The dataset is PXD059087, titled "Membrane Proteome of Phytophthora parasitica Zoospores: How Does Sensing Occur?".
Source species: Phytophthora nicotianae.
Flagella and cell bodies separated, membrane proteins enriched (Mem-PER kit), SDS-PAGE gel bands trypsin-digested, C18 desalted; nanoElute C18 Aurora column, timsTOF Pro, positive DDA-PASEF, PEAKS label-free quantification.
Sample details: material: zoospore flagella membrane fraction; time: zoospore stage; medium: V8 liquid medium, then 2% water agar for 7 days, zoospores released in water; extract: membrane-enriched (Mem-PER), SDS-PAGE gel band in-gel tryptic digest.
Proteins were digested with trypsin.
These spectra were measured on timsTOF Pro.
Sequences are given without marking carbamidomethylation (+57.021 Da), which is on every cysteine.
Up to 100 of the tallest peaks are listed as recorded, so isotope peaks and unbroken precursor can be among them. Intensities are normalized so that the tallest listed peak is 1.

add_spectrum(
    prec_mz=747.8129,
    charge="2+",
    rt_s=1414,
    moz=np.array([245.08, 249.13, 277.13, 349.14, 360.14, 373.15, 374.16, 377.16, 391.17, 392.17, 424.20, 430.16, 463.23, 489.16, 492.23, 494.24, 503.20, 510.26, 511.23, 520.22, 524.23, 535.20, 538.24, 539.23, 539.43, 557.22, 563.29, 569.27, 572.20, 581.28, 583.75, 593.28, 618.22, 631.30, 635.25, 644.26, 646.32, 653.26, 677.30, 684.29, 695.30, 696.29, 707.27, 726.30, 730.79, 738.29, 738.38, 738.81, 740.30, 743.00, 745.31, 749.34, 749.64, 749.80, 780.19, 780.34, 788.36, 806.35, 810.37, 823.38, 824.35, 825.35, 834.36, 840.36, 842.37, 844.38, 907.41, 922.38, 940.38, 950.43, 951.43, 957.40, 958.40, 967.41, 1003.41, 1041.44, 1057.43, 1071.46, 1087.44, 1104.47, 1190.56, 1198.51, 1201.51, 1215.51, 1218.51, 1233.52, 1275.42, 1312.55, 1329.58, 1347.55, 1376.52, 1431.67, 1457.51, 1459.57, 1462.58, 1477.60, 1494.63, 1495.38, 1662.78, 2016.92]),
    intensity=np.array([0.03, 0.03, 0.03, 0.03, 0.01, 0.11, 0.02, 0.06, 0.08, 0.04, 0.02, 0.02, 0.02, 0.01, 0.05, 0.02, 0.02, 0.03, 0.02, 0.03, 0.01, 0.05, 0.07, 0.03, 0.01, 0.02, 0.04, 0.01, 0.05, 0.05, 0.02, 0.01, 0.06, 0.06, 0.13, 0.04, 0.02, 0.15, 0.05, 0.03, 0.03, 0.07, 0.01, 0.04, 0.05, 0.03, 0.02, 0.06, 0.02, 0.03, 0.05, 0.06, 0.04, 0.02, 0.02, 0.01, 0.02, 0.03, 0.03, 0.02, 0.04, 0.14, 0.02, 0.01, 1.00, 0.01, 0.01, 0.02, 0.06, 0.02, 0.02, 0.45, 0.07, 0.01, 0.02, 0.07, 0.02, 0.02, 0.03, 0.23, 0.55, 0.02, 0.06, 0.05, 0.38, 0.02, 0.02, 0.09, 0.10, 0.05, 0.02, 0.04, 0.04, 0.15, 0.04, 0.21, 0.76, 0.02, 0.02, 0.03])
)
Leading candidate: EFNFDPTSHASNE
Match confidence: 0.99
Mods: none | Molecular formula: C64H87N17O25 | Theoretical neutral mass: 1493.6059 Da | Error: +3.6 ppm | Bond coverage: 9 of 12 | Precursor neutral mass: 1493.611 Da | Order not fixed by the main ion series: E1-F2, S8-A10
Matched peaks:
245.08 y2-NH3
349.14 y3
373.15 y7^2+
391.17 b3
392.17 b3 M+1
494.24 int(PTSHA)
520.22 b4-H2O
538.24 b4
635.25 b5-H2O
644.26 y6
653.26 b5
738.81 p-H2O^2+
745.31 y7
824.35 y8-H2O
825.35 y8-NH3
842.37 y8
940.38 y9-NH3
957.40 y9
958.40 y9 M+1
1057.43 b9-H2O
1087.44 y10-NH3
1104.47 y10
1215.51 b11-H2O
1218.51 y11
1233.52 b11
1329.58 b12-H2O
1347.55 b12
1494.63 p